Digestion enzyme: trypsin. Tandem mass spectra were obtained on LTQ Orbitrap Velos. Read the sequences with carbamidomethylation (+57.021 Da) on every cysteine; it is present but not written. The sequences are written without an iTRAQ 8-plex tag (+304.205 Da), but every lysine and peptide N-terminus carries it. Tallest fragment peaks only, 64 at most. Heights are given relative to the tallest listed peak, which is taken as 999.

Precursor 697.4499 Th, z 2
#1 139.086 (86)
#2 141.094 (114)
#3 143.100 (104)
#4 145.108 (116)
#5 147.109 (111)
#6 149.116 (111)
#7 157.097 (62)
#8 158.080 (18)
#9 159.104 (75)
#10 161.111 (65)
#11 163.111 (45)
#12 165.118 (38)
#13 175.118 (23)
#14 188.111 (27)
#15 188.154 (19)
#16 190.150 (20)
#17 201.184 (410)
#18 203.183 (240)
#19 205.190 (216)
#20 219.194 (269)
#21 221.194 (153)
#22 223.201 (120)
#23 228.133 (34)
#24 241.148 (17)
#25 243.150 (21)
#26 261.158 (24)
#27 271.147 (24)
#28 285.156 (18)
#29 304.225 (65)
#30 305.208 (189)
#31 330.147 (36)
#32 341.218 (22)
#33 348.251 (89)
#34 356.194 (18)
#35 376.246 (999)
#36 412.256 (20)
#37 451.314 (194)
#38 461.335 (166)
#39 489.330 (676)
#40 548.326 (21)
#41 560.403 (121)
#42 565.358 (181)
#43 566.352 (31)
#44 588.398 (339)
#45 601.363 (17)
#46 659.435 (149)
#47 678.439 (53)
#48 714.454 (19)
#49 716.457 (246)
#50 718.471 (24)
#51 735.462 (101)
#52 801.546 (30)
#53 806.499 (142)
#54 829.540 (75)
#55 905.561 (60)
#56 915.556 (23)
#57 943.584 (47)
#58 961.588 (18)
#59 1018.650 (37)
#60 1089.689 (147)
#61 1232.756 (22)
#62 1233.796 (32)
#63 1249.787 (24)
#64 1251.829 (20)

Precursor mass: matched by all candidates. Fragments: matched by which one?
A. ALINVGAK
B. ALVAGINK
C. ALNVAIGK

Chosen: B (ALVAGINK).

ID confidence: secure
Explained peaks: {"internal IN": 228.133, "internal GIN": 285.156, "cleaved tag": 305.208, "internal LVAG": 341.218, "a1": 348.251, "b1": 376.246, "y1": 451.314, "a2": 461.335, "b2": 489.330, "y2-NH3": 548.326, "a3": 560.403, "y2": 565.358, "b3": 588.398, "b4": 659.435, "y3": 678.439, "b5": 716.457, "y4": 735.462, "a6": 801.546, "y5": 806.499, "b6": 829.540, "y6": 905.561, "b7": 943.584, "y7": 1018.650}